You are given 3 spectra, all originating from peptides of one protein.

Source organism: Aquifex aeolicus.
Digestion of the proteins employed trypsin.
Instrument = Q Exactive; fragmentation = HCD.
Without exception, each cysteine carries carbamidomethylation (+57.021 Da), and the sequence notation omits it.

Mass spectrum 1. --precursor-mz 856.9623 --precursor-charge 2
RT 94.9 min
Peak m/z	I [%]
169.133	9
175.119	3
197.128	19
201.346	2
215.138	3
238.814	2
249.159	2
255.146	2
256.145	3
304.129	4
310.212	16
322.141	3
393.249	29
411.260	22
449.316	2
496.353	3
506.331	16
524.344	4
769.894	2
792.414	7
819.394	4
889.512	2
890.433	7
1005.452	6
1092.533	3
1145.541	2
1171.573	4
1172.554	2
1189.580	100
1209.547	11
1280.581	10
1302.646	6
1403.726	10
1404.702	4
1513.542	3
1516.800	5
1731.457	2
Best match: PVITIPTTAGTGSEVNR (99%)
Marked peaks:
ion	m/z
a2	169.13
y1	175.12
b2	197.13
internal-IT	215.14
b3	310.21
b4-H2O	393.25
b4	411.26
a5	496.35
b5-H2O	506.33
b5	524.34
y8	819.39
y9	890.43
y11	1092.53
y12-H2O	1171.57
y12-NH3	1172.55
y12	1189.58
y15	1516.80

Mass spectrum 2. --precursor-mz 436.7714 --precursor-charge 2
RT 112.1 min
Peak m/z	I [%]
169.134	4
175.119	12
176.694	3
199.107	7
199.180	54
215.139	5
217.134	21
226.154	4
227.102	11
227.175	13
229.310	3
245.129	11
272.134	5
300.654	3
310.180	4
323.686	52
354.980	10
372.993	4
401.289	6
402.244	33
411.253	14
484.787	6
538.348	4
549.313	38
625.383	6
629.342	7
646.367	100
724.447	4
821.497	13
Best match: LIPFLNR (95%)
Marked peaks:
ion	m/z
y1	175.12
a2	199.18
internal-PF-CO	217.13
b2	227.18
internal-PF	245.13
y2-NH3	272.13
y5++	323.69
y3	402.24
y4	549.31
y5-NH3	629.34
y5	646.37

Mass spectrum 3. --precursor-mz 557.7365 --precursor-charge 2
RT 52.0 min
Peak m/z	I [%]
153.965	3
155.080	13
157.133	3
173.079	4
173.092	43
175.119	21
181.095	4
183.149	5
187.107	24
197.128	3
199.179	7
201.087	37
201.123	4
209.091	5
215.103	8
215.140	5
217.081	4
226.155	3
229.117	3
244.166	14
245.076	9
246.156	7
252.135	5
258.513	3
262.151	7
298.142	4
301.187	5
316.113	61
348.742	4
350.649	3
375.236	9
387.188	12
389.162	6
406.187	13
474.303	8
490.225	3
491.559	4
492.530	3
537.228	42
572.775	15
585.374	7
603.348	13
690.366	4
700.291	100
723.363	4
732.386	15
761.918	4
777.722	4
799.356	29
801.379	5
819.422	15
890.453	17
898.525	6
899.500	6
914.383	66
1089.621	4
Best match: AEDVYMCAR (99%)
Marked peaks:
ion	m/z
a2	173.09
y1	175.12
internal-DV-CO	187.11
b2	201.09
internal-DV	215.10
internal-ED-CO	217.08
internal-ED	245.08
y2	246.16
b3	316.11
y5++	350.65
y3-NH3	389.16
y3	406.19
y4	537.23
y5	700.29
y6	799.36
y7	914.38

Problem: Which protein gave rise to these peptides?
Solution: 1,3 propanediol dehydrogenase (dhaT, O67218).

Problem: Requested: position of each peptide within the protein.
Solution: LIPFLNR (129-135), PVITIPTTAGTGSEVNR (136-152), AEDVYMCAR (352-360).

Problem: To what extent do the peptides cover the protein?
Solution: Together they cover 33 out of 387 residues (9%).